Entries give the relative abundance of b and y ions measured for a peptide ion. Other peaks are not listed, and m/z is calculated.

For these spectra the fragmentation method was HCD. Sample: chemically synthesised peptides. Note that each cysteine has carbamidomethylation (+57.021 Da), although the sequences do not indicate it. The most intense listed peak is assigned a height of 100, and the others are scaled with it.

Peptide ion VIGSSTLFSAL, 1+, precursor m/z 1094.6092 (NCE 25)
203.139 3 y2
213.160 5 b2
270.181 2 b3
290.171 5 y3
357.213 12 b4
437.239 16 y4
444.245 5 b5
545.293 68 b6
550.324 16 y5
651.371 15 y6
658.377 100 b7
738.403 8 y7
805.445 92 b8
825.435 3 y8
882.457 30 y9
892.477 38 b9
963.515 58 b10
995.541 5 y10

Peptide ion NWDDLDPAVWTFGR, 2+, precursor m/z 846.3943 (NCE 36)
175.119 5 y1
232.140 3 y2
301.130 11 b2
379.209 5 y3
416.156 3 b3
480.257 10 y4
531.183 4 b4
666.336 16 y5
765.404 5 y6
836.441 3 y7
933.494 100 y8
1048.521 11 y9
1161.605 5 y10
1276.632 5 y11
1391.659 6 y12

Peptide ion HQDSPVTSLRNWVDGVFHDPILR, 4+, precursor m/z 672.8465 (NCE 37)
175.119 13 y1
266.125 16 b2
288.203 1 y2
375.716 18 y6 2+
381.152 5 b3
401.287 1 y3
449.251 4 y7 2+
468.184 7 b4
498.340 100 y4
527.296 6 y9 2+
584.809 2 y10 2+
613.367 18 y5
618.310 4 b11 2+
634.343 2 y11 2+
711.350 5 b12 2+
731.015 4 b19 3+
741.067 2 y19 3+
750.426 14 y6
760.884 3 b13 2+
770.078 2 y20 3+
818.397 6 b14 2+
846.908 14 b15 2+
862.455 3 y14 2+
896.442 8 b16 2+
897.494 15 y7
962.513 2 y16 2+
969.977 3 b17 2+
1013.037 6 y17 2+
1053.584 6 y9
1111.097 3 y19 2+
1154.614 2 y20 2+
1168.611 7 y10
1267.679 1 y11

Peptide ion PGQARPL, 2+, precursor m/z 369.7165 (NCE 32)
132.102 1 y1
155.081 9 b2
229.155 17 y2
255.643 1 b5 2+
283.140 4 b3
385.256 3 y3
456.293 15 y4
510.278 3 b5
584.352 20 y5
641.373 100 y6

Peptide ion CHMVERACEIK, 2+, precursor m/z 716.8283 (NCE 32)
147.113 34 y1
260.197 27 y2
298.097 100 b2
389.239 4 y3
429.137 36 b3
522.712 9 b8 2+
528.206 7 b4
549.270 5 y4
587.234 79 b9 2+
620.307 4 y5
636.813 30 y10 2+
643.776 27 b10 2+
657.248 4 b5
776.408 11 y6
813.349 4 b6
884.387 4 b7
905.451 16 y7
1004.519 38 y8
1044.417 4 b8
1135.560 73 y9
1173.460 43 b9
1286.544 12 b10

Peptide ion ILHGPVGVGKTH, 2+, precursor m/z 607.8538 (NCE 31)
156.077 100 y1
227.175 1 b2
257.124 6 y2
364.234 14 b3
421.256 5 b4
426.240 2 y9 2+
442.241 4 y4
494.770 44 y10 2+
551.312 6 y11 2+
617.377 2 b6
773.467 1 b8
794.452 8 y8
851.473 15 y9
958.583 2 b10